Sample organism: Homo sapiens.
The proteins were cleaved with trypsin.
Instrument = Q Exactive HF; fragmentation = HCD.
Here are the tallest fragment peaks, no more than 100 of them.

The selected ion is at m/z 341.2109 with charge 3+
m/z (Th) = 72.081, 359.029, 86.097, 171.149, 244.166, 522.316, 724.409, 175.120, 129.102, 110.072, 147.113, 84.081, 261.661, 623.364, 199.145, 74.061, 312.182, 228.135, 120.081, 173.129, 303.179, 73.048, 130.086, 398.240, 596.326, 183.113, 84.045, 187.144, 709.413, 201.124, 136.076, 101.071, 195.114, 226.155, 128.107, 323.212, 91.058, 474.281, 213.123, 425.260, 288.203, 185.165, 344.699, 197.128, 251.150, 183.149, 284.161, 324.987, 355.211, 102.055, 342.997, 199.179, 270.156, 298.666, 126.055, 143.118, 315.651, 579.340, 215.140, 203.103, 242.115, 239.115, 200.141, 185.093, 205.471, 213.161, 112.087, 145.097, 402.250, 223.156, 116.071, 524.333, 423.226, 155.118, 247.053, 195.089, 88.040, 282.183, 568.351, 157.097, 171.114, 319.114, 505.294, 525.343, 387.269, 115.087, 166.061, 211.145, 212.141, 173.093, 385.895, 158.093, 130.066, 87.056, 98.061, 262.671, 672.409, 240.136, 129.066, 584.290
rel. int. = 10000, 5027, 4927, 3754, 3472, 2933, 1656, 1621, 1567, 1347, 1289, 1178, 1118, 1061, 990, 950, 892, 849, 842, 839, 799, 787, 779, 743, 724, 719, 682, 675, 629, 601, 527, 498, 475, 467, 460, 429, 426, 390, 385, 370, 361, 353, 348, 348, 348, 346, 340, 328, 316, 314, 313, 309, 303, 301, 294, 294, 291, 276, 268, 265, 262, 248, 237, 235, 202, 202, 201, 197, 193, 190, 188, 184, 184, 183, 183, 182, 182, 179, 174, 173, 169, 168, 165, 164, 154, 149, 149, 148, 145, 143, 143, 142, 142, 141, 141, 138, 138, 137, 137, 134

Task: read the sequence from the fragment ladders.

Precursor: m/z 341.2109; charge: 3+; neutral mass: 1020.611 Da.

y fragments, read from the C-terminus, starting with one water and one proton (19.018):
y1 175.120: +156.102 = R
y2 312.182: +137.062 = H
y3 425.260: +113.078 = L/I
y4 522.316: +97.056 = P
y5 623.364: +101.048 = T
y6 724.409: +101.045 = T
Remaining mass between the last y ion and MH+: 297.21 = a gap that this step does not resolve

Sequence with mass gaps: <gap 297.21>TTPLHR. Mass does not tell L from I, so L stands for either.

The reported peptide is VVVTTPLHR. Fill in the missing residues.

VVV weighs 297.205, for the gap of 297.21.
Total: 1020.608 Da calculated, 1020.611 Da from the precursor.

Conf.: secure, 99%
Labelled peaks: imm V = 72.081; imm T = 74.061; imm L/I = 86.097; imm H = 110.072; imm R-NH3 = 112.087; y1-NH3 = 158.093; a2 = 171.149; internal VT-CO = 173.129; y1 = 175.120; internal VT-H2O = 183.113; internal PL-CO = 183.149; internal TT-H2O = 185.093; b2 = 199.145; internal VT = 201.124; internal TT = 203.103; internal PL = 211.145; internal LH-CO = 223.156; internal LH = 251.150; y4^2 = 261.661; y5-H2O^2 = 303.179; y2 = 312.182; y3 = 425.260; y4-NH3 = 505.294; y4 = 522.316; y5 = 623.364; y6 = 724.409